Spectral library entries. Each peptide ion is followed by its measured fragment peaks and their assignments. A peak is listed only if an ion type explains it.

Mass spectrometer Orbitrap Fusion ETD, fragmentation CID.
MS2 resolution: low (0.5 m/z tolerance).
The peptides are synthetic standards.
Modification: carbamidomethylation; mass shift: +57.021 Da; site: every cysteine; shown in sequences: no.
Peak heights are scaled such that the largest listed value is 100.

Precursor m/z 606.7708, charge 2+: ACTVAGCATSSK
214.93	3.9 <b2-NH3>
231.98	12.1 <b2>
315.09	8.3 <b3-H2O>
321.10	12.9 <y3>
332.99	8.5 <b3>
414.10	28.0 <b4-H2O>
422.10	8.0 <y4>
423.10	1.5 <y4 isotope>
432.11	10.7 <b4>
433.08	2.2 <b4 isotope>
482.32	43.6 <y10-H2O^2>
485.12	19.2 <b5-H2O>
486.16	3.3 <b5-H2O isotope>
491.07	2.1 <y10^2>
493.20	5.6 <y5>
503.11	18.0 <b5>
504.22	2.7 <b5 isotope>
542.20	3.8 <b6-H2O>
560.29	2.4 <b6>
571.33	4.3 <y11^2>
597.79	100.0 <parent-H2O^2>
653.18	8.6 <y6>
654.20	1.3 <y6 isotope>
710.21	71.0 <y7>
711.20	13.5 <y7 isotope>
720.21	1.9 <b7>
773.21	3.4 <b8-H2O>
781.28	76.3 <y8>
782.25	16.1 <y8 isotope>
791.27	4.2 <b8>
792.35	1.2 <b8 isotope>
874.22	4.5 <b9-H2O>
875.22	1.3 <b9-H2O isotope>
880.33	27.7 <y9>
881.35	5.1 <y9 isotope>
892.34	8.3 <b9>
893.32	2.3 <b9 isotope>
961.26	2.5 <b10-H2O>
963.41	3.1 <y10-H2O>
979.37	3.4 <b10>
981.35	53.4 <y10>
982.41	13.7 <y10 isotope>
ID confidence: near certain

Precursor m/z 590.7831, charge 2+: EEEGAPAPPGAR
241.01	2.6 <b2-H2O>
259.03	2.2 <b2>
333.14	3.3 <y7^2>
427.06	12.4 <b4-H2O>
428.10	1.3 <b4-H2O isotope>
461.75	2.7 <y10^2>
480.12	3.2 <y5-NH3>
497.17	33.3 <y5>
498.12	35.2 <b5-H2O>
516.09	32.5 <b5>
517.12	5.5 <b5 isotope>
581.43	23.8 <parent-H2O^2>
665.30	100.0 <y7>
684.23	9.1 <b7>
685.23	1.9 <b7 isotope>
793.34	4.0 <y9>
922.30	2.2 <y10>
1006.33	1.2 <b11>
ID confidence: near certain

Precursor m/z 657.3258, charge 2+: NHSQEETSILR
235.05	18.4 <b2-NH3>
252.07	31.6 <b2>
321.12	10.5 <b3-H2O>
339.08	6.0 <b3>
401.20	5.4 <y3>
449.17	4.8 <b4-H2O>
467.23	13.5 <b4>
488.26	6.5 <y4>
589.32	13.5 <y5>
590.29	3.0 <y5 isotope>
596.31	9.2 <b5>
600.37	33.6 <y10^2>
648.13	43.5 <parent-H2O^2>
718.32	15.8 <y6>
719.34	2.9 <y6 isotope>
725.23	5.6 <b6>
847.34	22.0 <y7>
848.43	5.0 <y7 isotope>
896.23	4.7 <b8-NH3>
957.42	5.3 <y8-H2O>
958.38	7.5 <y8-NH3>
975.38	46.1 <y8>
976.42	11.5 <y8 isotope>
1044.39	10.8 <y9-H2O>
1062.48	100.0 <y9>
1063.41	26.4 <y9 isotope>
1139.38	4.8 <b10>
ID confidence: near certain

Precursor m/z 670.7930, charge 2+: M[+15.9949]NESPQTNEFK
244.01	2.2 <b2-H2O>
244.96	8.0 <b2-NH3>
262.02	19.6 <b2>
276.15	1.6 <y2-H2O>
294.19	10.4 <y2>
373.02	2.2 <b3-H2O>
374.11	7.0 <b3-NH3>
391.07	30.0 <b3>
392.11	3.8 <b3 isotope>
405.18	5.4 <y3-H2O>
423.17	7.0 <y3>
432.12	3.4 <y7^2>
460.06	8.1 <b4-H2O>
478.10	36.2 <b4>
479.05	2.7 <b4 isotope>
537.14	14.4 <y4>
538.14	2.2 <y4 isotope>
575.13	1.5 <b5>
620.15	2.2 <y5-H2O>
621.31	7.4 <y5-NH3>
622.37	1.8 <y5-NH3 isotope>
638.44	37.1 <y5>
639.30	12.1 <y5 isotope>
661.58	42.8 <parent-H2O^2>
703.20	6.4 <b6>
766.25	3.6 <y6>
786.21	2.4 <b7-H2O>
804.24	4.4 <b7>
845.34	4.6 <y7-H2O>
863.36	100.0 <y7>
864.35	22.2 <y7 isotope>
918.29	6.8 <b8>
919.30	2.1 <b8 isotope>
932.40	2.1 <y8-H2O>
950.35	89.5 <y8>
951.35	25.3 <y8 isotope>
1019.31	2.8 <a9>
1029.31	2.1 <b9-H2O>
1030.29	3.6 <b9-NH3>
1047.28	11.2 <b9>
1048.30	2.6 <b9 isotope>
1061.46	4.1 <y9-H2O>
1079.35	19.1 <y9>
1080.49	6.4 <y9 isotope>
1177.31	3.3 <b10-NH3>
1193.44	4.1 <y10>
1194.37	8.4 <b10>
1195.37	2.9 <b10 isotope>
ID confidence: near certain

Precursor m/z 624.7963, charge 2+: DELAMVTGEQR
245.00	6.8 <b2>
303.10	4.8 <y2>
358.11	10.9 <b3>
429.11	13.0 <b4>
432.14	6.7 <y3>
489.32	74.3 <y4>
490.19	17.4 <y4 isotope>
502.71	23.0 <y9^2>
560.21	22.4 <b5>
561.17	5.3 <b5 isotope>
590.22	36.5 <y5>
591.21	10.2 <y5 isotope>
615.54	100.0 <parent-H2O^2>
659.30	22.0 <b6>
671.33	9.7 <y6-H2O>
689.29	21.9 <y6>
690.34	8.5 <y6 isotope>
760.26	21.7 <b7>
820.32	26.4 <y7>
821.30	5.4 <y7 isotope>
891.32	16.7 <y8>
892.39	6.2 <y8 isotope>
946.33	7.5 <b9>
986.42	6.1 <y9-H2O>
1004.43	4.7 <y9>
1074.33	6.8 <b10>
ID confidence: near certain

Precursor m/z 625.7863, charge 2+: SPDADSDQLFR
185.00	3.0 <b2>
282.03	8.6 <b3-H2O>
300.05	24.1 <b3>
322.07	21.2 <y2>
353.06	5.5 <b4-H2O>
371.07	18.0 <b4>
372.13	2.7 <b4 isotope>
435.19	14.4 <y3>
468.09	5.0 <b5-H2O>
486.08	30.0 <b5>
487.13	3.5 <b5 isotope>
555.18	2.3 <b6-H2O>
563.22	23.8 <y4>
564.24	4.5 <y4 isotope>
573.19	10.7 <b6>
582.27	48.9 <y10^2>
616.54	100.0 <parent-H2O^2>
670.12	2.8 <b7-H2O>
678.30	23.6 <y5>
679.26	5.3 <y5 isotope>
688.14	15.7 <b7>
689.08	2.4 <b7 isotope>
747.25	3.5 <y6-H2O>
765.26	52.8 <y6>
766.26	9.6 <y6 isotope>
798.20	2.3 <b8-H2O>
816.18	5.4 <b8>
880.29	81.6 <y7>
881.29	21.3 <y7 isotope>
911.34	3.6 <b9-H2O>
929.27	10.7 <b9>
930.30	2.5 <b9 isotope>
951.30	31.4 <y8>
952.37	8.4 <y8 isotope>
1058.36	2.7 <b10-H2O>
1066.34	33.0 <y9>
1067.47	6.2 <y9 isotope>
1076.22	8.9 <b10>
ID confidence: near certain